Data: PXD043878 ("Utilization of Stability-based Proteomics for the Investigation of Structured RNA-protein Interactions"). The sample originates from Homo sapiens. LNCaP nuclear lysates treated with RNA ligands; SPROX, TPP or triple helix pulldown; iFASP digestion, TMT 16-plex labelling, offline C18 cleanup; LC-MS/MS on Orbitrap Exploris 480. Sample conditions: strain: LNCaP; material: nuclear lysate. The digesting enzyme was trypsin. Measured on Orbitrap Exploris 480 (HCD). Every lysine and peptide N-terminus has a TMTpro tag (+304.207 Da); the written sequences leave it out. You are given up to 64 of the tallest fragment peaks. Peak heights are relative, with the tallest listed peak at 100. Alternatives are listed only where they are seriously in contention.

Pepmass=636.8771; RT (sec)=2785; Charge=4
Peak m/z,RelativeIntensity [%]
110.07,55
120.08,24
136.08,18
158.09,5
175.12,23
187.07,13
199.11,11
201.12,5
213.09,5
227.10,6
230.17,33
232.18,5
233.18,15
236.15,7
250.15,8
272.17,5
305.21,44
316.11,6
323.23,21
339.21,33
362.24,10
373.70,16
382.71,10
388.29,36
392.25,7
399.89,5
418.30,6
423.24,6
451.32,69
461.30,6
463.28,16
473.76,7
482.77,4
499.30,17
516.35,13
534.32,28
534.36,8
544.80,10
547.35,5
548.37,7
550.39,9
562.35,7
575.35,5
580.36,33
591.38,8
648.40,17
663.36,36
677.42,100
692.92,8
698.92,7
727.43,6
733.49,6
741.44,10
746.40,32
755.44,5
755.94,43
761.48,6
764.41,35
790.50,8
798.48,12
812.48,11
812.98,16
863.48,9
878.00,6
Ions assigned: 451.32: y1+ +K, 580.36: y2+ +E, 677.42: y3+ +P, 339.21: y3++, 790.50: y4+ +L, 392.25: b1+ +S, 463.28: b2+ +A, 534.32: b3+ +A, 663.36: b4+ +E, 764.41: b5+ +T, 863.48: b6+ +V, 698.92: b8++ +TK, 727.43: b9++ +G, 755.94: b10++ +G, 812.48: b11++ +I, 878.00: b12++ +M, 562.35: y2-H2O+, 746.40: b5-H2O+, 199.11: int PE-CO, 201.12: int TV, 227.10: int PE, 516.35: int TK-H2O, 534.36: int TK, 547.35: int KGG, 591.38: int TKG, 648.40: int TKGG, 305.21: intact tag, 812.98: b11++ M+1
Putative peptide: SAAETVTKGGIMLPEK
Estimated probability: 99%
Other candidates: -
PTMs: only the fixed ones | Theoretical neutral mass: 2543.4814 Da | Intensity explained: 58% | Bond coverage: 14 of 15 | Protein: 10 kDa heat shock protein, mitochondrial (HSPE1, P61604) | Protein positions: 21-36 | Organism: Homo sapiens | Residues the ladder does not order: T7-K8